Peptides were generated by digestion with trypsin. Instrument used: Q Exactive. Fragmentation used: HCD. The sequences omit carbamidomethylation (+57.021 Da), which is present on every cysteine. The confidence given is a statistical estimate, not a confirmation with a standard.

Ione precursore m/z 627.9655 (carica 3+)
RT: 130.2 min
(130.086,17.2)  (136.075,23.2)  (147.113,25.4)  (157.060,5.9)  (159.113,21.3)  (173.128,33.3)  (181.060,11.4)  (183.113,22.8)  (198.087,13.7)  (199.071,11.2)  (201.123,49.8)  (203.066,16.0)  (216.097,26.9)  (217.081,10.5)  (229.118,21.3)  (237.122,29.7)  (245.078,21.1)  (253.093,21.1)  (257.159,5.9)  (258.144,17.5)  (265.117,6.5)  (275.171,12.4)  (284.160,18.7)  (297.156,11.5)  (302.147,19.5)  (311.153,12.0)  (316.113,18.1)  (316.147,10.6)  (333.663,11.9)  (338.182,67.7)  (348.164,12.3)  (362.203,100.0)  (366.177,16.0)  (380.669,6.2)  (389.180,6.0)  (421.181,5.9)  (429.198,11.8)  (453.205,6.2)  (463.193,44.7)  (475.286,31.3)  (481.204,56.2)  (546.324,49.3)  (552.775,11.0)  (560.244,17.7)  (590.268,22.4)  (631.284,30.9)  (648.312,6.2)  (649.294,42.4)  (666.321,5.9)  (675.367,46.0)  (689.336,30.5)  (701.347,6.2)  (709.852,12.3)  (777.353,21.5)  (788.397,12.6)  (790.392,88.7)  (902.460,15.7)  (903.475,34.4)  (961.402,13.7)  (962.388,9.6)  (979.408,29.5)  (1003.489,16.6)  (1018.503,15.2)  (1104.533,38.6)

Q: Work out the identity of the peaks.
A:
* 130.086 = y1-NH3
* 147.113 = y1
* 198.087 = internal-QS-H2O
* 201.123 = a2
* 203.066 = internal-SD
* 216.097 = internal-QS
* 217.081 = internal-DE-CO
* 229.118 = b2
* 245.078 = internal-DE
* 253.093 = internal-HD
* 257.159 = y2-H2O
* 258.144 = y2-NH3
* 275.171 = y2
* 297.156 = internal-PAQ
* 316.113 = internal-DEA
* 316.147 = b6-H2O++
* 348.164 = b3-H2O
* 362.203 = y3
* 366.177 = b3
* 380.669 = b7-NH3++
* 389.180 = b7++
* 421.181 = internal-HDPA
* 429.198 = internal-LDEA
* 463.193 = b4-H2O
* 475.286 = y4
* 481.204 = b4
* 546.324 = y5
* 560.244 = b5-H2O
* 631.284 = b6-H2O
* 649.294 = b6
* 675.367 = y6
* 701.347 = y13++
* 777.353 = b7
* 790.392 = y7
* 903.475 = y8
* 961.402 = b9-H2O
* 962.388 = b9-NH3
* 979.408 = b9
* 1018.503 = y9

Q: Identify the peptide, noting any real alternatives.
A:
1) EVHDPAQSDLDEAISQK (secure, 99%)